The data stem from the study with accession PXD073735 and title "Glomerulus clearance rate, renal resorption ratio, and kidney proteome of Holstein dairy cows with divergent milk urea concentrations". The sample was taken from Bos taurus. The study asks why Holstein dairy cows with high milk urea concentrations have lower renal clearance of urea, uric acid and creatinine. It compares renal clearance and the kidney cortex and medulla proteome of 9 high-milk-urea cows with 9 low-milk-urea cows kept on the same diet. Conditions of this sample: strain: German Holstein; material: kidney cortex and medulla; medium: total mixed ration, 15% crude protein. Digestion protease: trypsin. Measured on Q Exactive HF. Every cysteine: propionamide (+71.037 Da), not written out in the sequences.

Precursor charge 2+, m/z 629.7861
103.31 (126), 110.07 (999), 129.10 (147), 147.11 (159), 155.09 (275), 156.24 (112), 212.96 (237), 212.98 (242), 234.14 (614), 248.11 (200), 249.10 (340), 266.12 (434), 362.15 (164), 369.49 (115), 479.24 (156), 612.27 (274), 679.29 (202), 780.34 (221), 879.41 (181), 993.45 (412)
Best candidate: HQNVTSQDDSK
Probability correct: 99%
Could also be: nothing close
Mods: none; Calculated mass: 1257.5586 Da; Cleavages seen: 6 of 10; Protein match: L-aminoadipate-semialdehyde dehydrogenase-phosphopantetheinyl transferase (AASDHPPT, F1MS62)
Interpreted peaks:
103.31 126 n/a
110.07 999 Imm-H
129.10 147 y1-H2O
147.11 159 y1
155.09 275 n/a
156.24 112 n/a
212.96 237 n/a
212.98 242 n/a
234.14 614 y2
248.11 200 b2-H2O
249.10 340 b2-NH3
266.12 434 b2
362.15 164 b3-H2O
369.49 115 n/a
479.24 156 b4
612.27 274 n/a
679.29 202 y6
780.34 221 y7
879.41 181 y8
993.45 412 y9